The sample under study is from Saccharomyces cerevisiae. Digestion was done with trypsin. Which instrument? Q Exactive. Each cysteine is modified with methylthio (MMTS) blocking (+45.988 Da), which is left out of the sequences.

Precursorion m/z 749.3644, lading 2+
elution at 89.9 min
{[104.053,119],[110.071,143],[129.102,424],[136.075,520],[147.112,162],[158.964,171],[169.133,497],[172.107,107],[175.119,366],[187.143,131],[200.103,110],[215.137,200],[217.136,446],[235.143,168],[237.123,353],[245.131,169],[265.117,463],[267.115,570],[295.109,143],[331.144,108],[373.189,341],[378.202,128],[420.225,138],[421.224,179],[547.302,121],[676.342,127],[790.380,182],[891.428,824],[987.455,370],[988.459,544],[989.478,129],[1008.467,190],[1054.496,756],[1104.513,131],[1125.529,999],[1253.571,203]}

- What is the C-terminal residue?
  Arginine (R).

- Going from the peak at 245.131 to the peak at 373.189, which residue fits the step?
  The gap equals 128.058 and corresponds to glutamine (Q), which has a residue mass of 128.059.

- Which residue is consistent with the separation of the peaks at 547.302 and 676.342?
  Gap of 129.040 observed, consistent with residue mass 129.043 for glutamate (E).

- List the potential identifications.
  1. LMQAYTNEQMLR [99%]

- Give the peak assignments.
  175.119: y1
547.302: y4
676.342: y5
790.380: y6
891.428: y7
1054.496: y8
1125.529: y9
245.131: b2
373.189: b3
217.136: a2
172.107: internal QA-28
200.103: internal QA
237.123: internal YT-28
265.117: internal YT
331.144: internal MQA
104.053: M immonium
136.075: Y immonium

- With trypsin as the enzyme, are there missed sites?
  Missed cleavages: none.

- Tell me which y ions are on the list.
  y1, y4, y5, y6, y7, y8 and y9.